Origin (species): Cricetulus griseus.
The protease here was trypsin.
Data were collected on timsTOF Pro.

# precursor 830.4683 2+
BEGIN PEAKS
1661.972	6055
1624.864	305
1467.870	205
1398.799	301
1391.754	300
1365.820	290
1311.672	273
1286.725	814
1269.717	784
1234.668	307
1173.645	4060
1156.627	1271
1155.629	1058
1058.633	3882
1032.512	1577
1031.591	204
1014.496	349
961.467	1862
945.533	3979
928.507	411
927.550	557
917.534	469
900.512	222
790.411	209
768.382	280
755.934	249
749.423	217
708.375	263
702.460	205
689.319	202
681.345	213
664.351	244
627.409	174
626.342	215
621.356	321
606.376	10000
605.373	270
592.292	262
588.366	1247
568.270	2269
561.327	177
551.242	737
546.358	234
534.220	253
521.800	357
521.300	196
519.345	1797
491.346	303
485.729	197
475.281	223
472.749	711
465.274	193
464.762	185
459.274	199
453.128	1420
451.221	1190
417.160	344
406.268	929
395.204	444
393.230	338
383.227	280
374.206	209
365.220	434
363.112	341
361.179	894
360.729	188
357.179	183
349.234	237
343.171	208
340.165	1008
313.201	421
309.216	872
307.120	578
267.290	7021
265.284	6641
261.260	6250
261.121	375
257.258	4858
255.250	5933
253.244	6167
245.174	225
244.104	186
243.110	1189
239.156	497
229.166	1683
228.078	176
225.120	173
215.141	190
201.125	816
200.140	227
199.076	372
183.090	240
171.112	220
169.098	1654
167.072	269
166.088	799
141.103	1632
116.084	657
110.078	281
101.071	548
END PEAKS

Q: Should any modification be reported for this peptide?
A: Yes, the peptide has a TMTpro tag on the N-terminus.

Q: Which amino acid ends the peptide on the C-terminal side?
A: Asparagine, i.e. N.

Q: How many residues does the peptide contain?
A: Length: 12 residues.

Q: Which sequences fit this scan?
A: [TMTpro]-TISPQNIDILQN
How sure: secure

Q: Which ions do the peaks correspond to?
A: Q immonium = 101.07 | y2-H2O = 243.11 | y2 = 261.12 | internal PQN = 340.17 | y3-NH3 = 357.18 | y3 = 374.21 | b1 = 406.27 | a2 = 491.35 | b2 = 519.35 | internal PQNID = 568.27 | b3-H2O = 588.37 | b3 = 606.38 | a6 = 917.53 | b6-NH3 = 928.51 | b6 = 945.53 | b7 = 1058.63 | b8-H2O = 1155.63 | b8-NH3 = 1156.63 | b8 = 1173.65 | b9-NH3 = 1269.72 | b9 = 1286.73

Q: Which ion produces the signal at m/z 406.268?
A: The ion at m/z 406.268 is b1, corresponding to the first residue (T), charge 1+.